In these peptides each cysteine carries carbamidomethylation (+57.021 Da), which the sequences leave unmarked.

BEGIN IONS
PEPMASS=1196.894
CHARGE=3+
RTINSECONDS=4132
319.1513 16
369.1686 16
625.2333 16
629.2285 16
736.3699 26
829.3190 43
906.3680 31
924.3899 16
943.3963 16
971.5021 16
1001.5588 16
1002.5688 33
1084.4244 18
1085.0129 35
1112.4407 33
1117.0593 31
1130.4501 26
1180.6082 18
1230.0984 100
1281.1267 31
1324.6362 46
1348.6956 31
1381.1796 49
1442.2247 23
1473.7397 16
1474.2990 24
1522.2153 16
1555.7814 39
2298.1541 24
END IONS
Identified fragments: b5-H2O = 625.2333, b6 = 829.3190, b7-H2O = 924.3899, y8 = 1002.5688, y20^2+ = 1117.0593, y22^2+ = 1230.0984, y26^2+ = 1473.7397, y21-CH4SO = 2298.1541
Peptide call: NDYSYWLSTPEPM(ox)PMSMAPISGDNIRPFISR (0.20); alternatively NDYSYWLSTPEPMPMSM(ox)APISGDNIRPFISR (0.20); alternatively NDYSYWLSTPEPMPM(ox)SMAPISGDNIRPFISR (0.15)
Measured neutral mass: 3587.660 Da

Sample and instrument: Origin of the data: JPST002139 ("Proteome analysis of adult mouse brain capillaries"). Sample: Mus musculus. Conditions of this sample: time: adult. The proteins were cleaved with trypsin. Spectrometer: TripleTOF 5600.